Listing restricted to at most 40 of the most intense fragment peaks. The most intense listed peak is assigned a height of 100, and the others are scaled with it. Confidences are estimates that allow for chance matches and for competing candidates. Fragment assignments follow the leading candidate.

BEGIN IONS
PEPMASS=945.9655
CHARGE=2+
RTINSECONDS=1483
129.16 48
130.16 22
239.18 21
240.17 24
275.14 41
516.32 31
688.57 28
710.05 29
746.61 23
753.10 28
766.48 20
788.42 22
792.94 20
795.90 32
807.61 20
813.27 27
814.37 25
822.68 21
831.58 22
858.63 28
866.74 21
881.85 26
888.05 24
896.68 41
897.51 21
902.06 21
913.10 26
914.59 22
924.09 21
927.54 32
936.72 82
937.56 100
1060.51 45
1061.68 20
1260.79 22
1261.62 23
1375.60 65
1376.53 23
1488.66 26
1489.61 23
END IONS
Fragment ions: [(275.14, "y2 +KK"), (516.32, "y4 +LQ"), (831.58, "y7 +AED"), (795.90, "y13++"), (1060.51, "b9"), (1375.60, "b12 +AED"), (1488.66, "b13 +L"), (129.16, "y1-H2O"), (927.54, "b8-H2O"), (788.42, "a7"), (688.57, "b12++ or b6"), (936.72, "parent-H2O++"), (1061.68, "b9 iso1"), (1376.53, "b12 iso1"), (1489.61, "b13 iso1")]
Best hit: ATEVMRQEDAEDLQKK
Match probability: 90%
Molecular formula: C77H131N23O30S
Monoisotopic mass: 1889.9153 Da
Backbone bonds with an ion: 5 of 15
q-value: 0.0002
Residues the ladder does not order: A1-E3, V4-D9, A10-D12

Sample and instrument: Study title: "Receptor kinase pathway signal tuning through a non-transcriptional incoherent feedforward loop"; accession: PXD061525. Derived from Arabidopsis thaliana. Digestion: trypsin. For these measurements the instrument was Orbitrap Fusion. Fragment tolerance: 0.5 m/z.